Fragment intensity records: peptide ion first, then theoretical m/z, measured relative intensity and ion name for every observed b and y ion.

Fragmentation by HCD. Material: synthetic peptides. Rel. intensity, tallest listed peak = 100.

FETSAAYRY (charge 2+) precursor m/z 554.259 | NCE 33
182.081(8) <y1>
277.118(38) <b2>
338.182(5) <y2>
378.166(4) <b3>
501.246(11) <y3>
572.283(22) <y4>
643.320(27) <y5>
730.352(41) <y6>
831.400(100) <y7>
960.442(16) <y8>

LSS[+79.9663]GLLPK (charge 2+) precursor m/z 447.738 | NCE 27
147.113(14) <y1>
201.123(24) <b2>
244.166(100) <y2>
357.250(20) <y3>
368.122(3) <b3>
391.196(3) <y7 2+>
425.143(5) <b4>
470.334(3) <y4>
527.355(14) <y5>
538.227(8) <b5>
651.311(2) <b6>
694.354(28) <y6>
781.386(32) <y7>

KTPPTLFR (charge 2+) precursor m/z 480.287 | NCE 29
175.119(5) <y1>
230.150(6) <b2>
317.190(10) <y5 2+>
365.716(100) <y6 2+>
536.319(4) <y4>
633.372(24) <y5>
730.425(62) <y6>
831.472(13) <y7>